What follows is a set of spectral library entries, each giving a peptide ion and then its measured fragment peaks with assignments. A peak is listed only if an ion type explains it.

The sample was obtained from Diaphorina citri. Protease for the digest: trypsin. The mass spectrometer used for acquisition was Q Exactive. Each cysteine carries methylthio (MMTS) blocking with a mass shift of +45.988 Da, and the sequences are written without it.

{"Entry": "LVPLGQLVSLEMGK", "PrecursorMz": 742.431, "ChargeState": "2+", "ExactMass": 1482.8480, "data": [[104.053,22.1,"M immonium"],[129.102,86.9,"y1-H2O"],[147.113,38.5,"y1"],[185.165,100.0,"a2"],[204.134,48.1,"y2"],[213.159,42.3,"b2"],[335.173,36.6,"y3"],[396.225,43.1,"int(PLGQ)"],[636.349,47.7,"y12 2+"],[664.329,48.9,"y6"],[763.392,36.2,"y7"],[876.487,43.8,"y8"],[1061.565,69.6,"y10"],[1271.690,28.0,"y12"],[1272.699,35.9,"y12 iso1"],[1273.697,43.7,"y12 iso2"]]}
Confidence: high

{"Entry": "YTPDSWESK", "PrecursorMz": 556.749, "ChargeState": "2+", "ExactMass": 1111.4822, "data": [[84.081,18.7,"K-NH3 immonium"],[129.102,29.5,"y1-H2O"],[136.075,100.0,"Y immonium"],[147.113,13.4,"y1"],[213.086,11.6,"int(PD)"],[234.144,18.3,"y2"],[237.123,77.6,"a2"],[265.118,20.0,"b2"],[424.692,37.4,"y7 2+"],[636.301,22.4,"y5"],[751.325,19.3,"y6"],[848.374,48.4,"y7"]]}
Confidence: high